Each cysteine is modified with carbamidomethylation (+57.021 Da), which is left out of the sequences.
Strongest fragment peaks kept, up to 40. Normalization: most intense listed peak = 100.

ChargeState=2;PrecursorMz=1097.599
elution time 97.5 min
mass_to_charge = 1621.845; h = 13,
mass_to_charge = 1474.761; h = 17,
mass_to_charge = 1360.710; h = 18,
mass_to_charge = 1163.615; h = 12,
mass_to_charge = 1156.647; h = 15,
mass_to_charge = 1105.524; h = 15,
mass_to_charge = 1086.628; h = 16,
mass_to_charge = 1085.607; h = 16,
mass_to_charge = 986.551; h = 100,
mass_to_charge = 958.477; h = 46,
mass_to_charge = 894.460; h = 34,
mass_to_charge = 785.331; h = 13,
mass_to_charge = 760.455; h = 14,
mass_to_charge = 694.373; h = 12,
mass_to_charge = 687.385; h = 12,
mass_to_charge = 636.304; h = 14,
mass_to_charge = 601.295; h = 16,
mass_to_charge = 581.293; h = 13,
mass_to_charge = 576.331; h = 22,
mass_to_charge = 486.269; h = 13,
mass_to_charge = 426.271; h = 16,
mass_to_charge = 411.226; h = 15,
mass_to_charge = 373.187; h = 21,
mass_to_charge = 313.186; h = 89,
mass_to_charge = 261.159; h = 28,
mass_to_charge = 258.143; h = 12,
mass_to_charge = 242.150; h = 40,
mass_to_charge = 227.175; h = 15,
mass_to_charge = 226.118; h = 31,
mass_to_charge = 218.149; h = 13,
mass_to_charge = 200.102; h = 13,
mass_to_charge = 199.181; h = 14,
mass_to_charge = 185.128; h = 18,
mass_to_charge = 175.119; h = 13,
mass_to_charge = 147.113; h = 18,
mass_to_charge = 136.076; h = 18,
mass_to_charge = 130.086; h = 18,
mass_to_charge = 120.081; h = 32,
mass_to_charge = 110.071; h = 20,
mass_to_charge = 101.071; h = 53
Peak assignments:
* 147.113 = y1 +K
* 576.331 = y5
* 760.455 = y7 +AL
* 986.551 = y9 +PE
* 1156.647 = y11 +AV
* 1621.845 = y15
* 185.128 = b2 +LA
* 313.186 = b3 +Q
* 426.271 = b4 +I
* 130.086 = y1-NH3
* 258.143 = y2-NH3
* 200.102 = AQ internal
* 242.150 = QI internal
* 261.159 = IF internal
* 411.226 = PEAL internal
* 101.071 = Imm-Q
* 120.081 = Imm-F
Proposed peptides:
1. LAQIFFNGFAVPEALSTIQK	99%
Mods: none
Intensity explained: 56%
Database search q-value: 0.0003
From protein: Protein-lysine N-methyltransferase SMYD4 (SMYD4, Q8IYR2)
Location: 747-766
Neutral mass: 2193.183 Da
Order not shown by the fragments: L1-A2, F6-F9, A10-V11, P12-E13, A14-L15, S16-Q19

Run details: The biological source of the sample is Homo sapiens. Enzymatic digestion was performed using trypsin. Run on Q Exactive Plus, fragmented with HCD.